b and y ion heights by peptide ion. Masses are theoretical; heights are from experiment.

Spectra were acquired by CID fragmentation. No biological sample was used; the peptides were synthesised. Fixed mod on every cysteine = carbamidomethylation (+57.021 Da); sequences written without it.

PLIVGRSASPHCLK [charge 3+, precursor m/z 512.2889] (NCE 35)
211.14/10(b2) 324.23/4(b3) 327.67/2(y5 2+) 420.23/1(y3) 423.30/2(b4) 441.26/1(b9 2+) 450.22/2(y8 2+) 489.79/1(b10 2+) 556.79/8(y10 2+) 557.29/6(y4)
558.32/2(b11 2+) 606.32/20(y11 2+) 638.33/2(b12 2+) 654.34/12(y5) 662.86/100(y12 2+) 694.88/4(b13 2+) 719.40/22(y13 2+)

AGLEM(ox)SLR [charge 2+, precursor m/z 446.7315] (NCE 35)
175.12/13(y1) 242.15/16(b3) 261.64/2(y4 2+) 288.20/9(y2) 326.16/8(y5 2+) 371.19/15(b4) 375.24/29(y3) 382.70/100(y6 2+) 411.21/27(y7 2+) 518.23/12(b5)
522.27/63(y4) 605.26/2(b6) 651.31/88(y5) 718.34/7(b7) 764.40/9(y6) 821.42/6(y7)

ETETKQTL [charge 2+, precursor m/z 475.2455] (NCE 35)
231.10/23(b2) 233.15/81(y2) 295.68/9(y5 2+) 359.17/6(b6 2+) 360.14/26(b3) 361.21/45(y3) 409.70/77(b7 2+) 410.72/11(y7 2+) 461.19/11(b4) 489.30/100(y4)
589.28/6(b5) 590.35/87(y5) 717.34/19(b6) 719.39/53(y6) 818.39/38(b7)

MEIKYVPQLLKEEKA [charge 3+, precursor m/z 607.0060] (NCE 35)
218.15/4(y2) 261.09/31(b2) 302.67/2(y5 2+) 347.19/15(y3) 359.21/6(y6 2+) 374.17/12(b3) 382.70/2(b6 2+) 415.75/6(y7 2+) 431.23/3(b7 2+) 476.24/11(y4)
479.78/3(y8 2+) 495.26/18(b8 2+) 502.27/8(b4) 528.31/72(y9 2+) 551.80/12(b9 2+) 577.84/36(y10 2+) 659.37/65(y11 2+) 665.33/8(b5) 672.39/6(b11 2+) 717.41/31(y6)
723.42/61(y12 2+) 736.91/35(b12 2+) 764.40/45(b6) 779.96/100(y13 2+) 801.43/39(b13 2+) 830.50/27(y7) 844.49/20(y14 2+) 861.45/3(b7) 865.48/24(b14 2+) 958.56/3(y8)
989.51/17(b8) 1055.61/19(y9) 1102.60/8(b9) 1154.68/2(y10) 1215.68/5(b10) 1317.74/2(y11)

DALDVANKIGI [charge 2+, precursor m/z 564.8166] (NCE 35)
187.07/4(b2) 189.12/28(y2) 272.68/1(y5 2+) 300.16/8(b3) 302.21/7(y3) 414.22/8(b8 2+) 415.18/16(b4) 430.30/8(y4) 470.76/10(b9 2+) 471.78/17(y9 2+)
499.27/23(b10 2+) 514.25/36(b5) 544.35/21(y5) 585.29/13(b6) 615.38/61(y6) 699.33/5(b7) 714.45/16(y7) 827.43/23(b8) 829.48/21(y8) 940.51/100(b9)
942.56/3(y9) 997.53/25(b10)

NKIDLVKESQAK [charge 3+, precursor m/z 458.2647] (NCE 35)
147.11/9(y1) 218.15/3(y2) 243.15/4(b2) 342.21/2(b6 2+) 346.21/17(y3) 356.23/6(b3) 395.23/6(y7 2+) 406.26/2(b7 2+) 433.24/10(y4) 451.77/34(y8 2+)
471.26/11(b4) 509.28/10(y9 2+) 514.29/2(b9 2+) 562.28/26(y5) 565.82/100(y10 2+) 578.32/10(b10 2+) 584.34/19(b5) 613.84/45(b11 2+) 629.87/15(y11 2+) 683.41/13(b6)
690.38/14(y6) 789.45/1(y7)

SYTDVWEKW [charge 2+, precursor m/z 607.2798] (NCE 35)
205.10/35(y1) 251.10/29(b2) 333.19/35(y2) 352.15/12(b3) 462.23/29(y3) 467.18/12(b4) 482.23/14(y7 2+) 505.23/6(b8 2+) 563.76/6(y8 2+) 566.25/41(b5)
648.31/88(y4) 747.38/16(y5) 752.33/20(b6) 862.41/33(y6) 881.37/37(b7) 963.46/100(y7) 1009.46/80(b8)

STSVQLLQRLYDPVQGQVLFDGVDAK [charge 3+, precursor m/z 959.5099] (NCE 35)
333.18/7(y3) 375.19/1(b4) 432.25/2(y4) 489.27/17(y5) 503.25/2(b5) 507.29/20(b9 2+) 546.29/2(y10 2+) 563.83/10(b10 2+) 604.29/17(y6) 616.33/3(b6)
638.83/4(y12 2+) 645.36/9(b11 2+) 688.36/4(y13 2+) 702.88/11(b12 2+) 729.41/9(b7) 736.89/100(y14 2+) 751.36/40(y7) 794.40/42(y15 2+) 800.94/13(b14 2+) 857.47/7(b8)
864.45/70(y8) 875.94/12(y16 2+) 893.48/9(b16 2+) 932.48/15(y17 2+) 963.51/2(y9) 1007.04/50(b18 2+) 1010.53/12(y18 2+) 1013.57/13(b9) 1063.58/33(b19 2+) 1074.56/13(y19 2+)
1091.57/10(y10) 1126.66/20(b10) 1131.10/6(y20 2+) 1137.12/22(b20 2+) 1148.59/54(y11) 1187.64/6(y21 2+) 1194.63/14(b21 2+) 1223.14/2(b22 2+) 1251.67/11(y22 2+) 1272.68/28(b23 2+)
1276.65/18(y12) 1289.72/48(b11) 1301.21/2(y23 2+) 1330.19/9(b24 2+) 1344.72/6(y24 2+) 1365.71/8(b25 2+) 1375.72/3(y13) 1404.75/62(b12) 1472.77/14(y14) 1587.80/19(y15)
1600.87/7(b14) 1728.93/1(b15) 1785.95/1(b16)

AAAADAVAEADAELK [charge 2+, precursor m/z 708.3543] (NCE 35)
214.12/1(b3) 260.20/4(y2) 285.16/4(b4) 389.24/5(y3) 400.18/9(b5) 460.28/7(y4) 471.22/14(b6) 570.29/41(b7) 575.30/20(y5) 601.80/1(y12 2+)
637.32/6(y13 2+) 641.33/21(b8) 646.34/24(y6) 770.37/15(b9) 775.38/42(y7) 841.41/14(b10) 846.42/100(y8) 945.49/36(y9) 956.43/7(b11) 1016.53/14(y10)
1027.47/8(b12) 1131.55/15(y11) 1156.51/9(b13) 1202.59/5(y12) 1269.60/9(b14) 1273.63/2(y13)

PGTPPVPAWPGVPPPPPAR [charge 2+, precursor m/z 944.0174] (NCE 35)
440.26/2(y4) 537.31/3(y5) 549.30/18(b6) 634.37/5(y6) 717.39/3(b8) 731.42/94(y7) 816.46/100(y16 2+) 830.49/3(y8) 866.98/2(y17 2+) 887.51/3(y9)
895.49/1(y18 2+) 903.47/14(b9) 984.56/33(y10) 1057.55/1(b11) 1156.61/41(b12) 1170.64/6(y11) 1241.68/1(y12) 1253.67/2(b13) 1338.73/47(y13) 1534.85/2(y15)

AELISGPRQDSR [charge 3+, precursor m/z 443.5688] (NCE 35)
201.09/17(b2) 262.15/9(y2) 314.17/7(b3) 377.18/3(y3) 408.21/9(y7 2+) 427.26/4(b4) 451.73/21(y8 2+) 508.27/35(y9 2+) 514.29/2(b5) 534.28/5(b10 2+)
564.81/100(y10 2+) 629.33/5(y11 2+)

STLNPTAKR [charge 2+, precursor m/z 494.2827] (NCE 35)
175.12/11(y1) 189.09/6(b2) 286.68/8(y5 2+) 302.17/3(b3) 303.21/5(y2) 343.70/19(y6 2+) 374.25/4(y3) 400.24/37(y7 2+) 407.23/3(b8 2+) 416.21/14(b4)
450.77/11(y8 2+) 475.30/18(y4) 513.27/2(b5) 572.35/100(y5) 614.31/2(b6) 685.35/2(b7) 686.39/43(y6) 799.48/14(y7) 813.45/6(b8)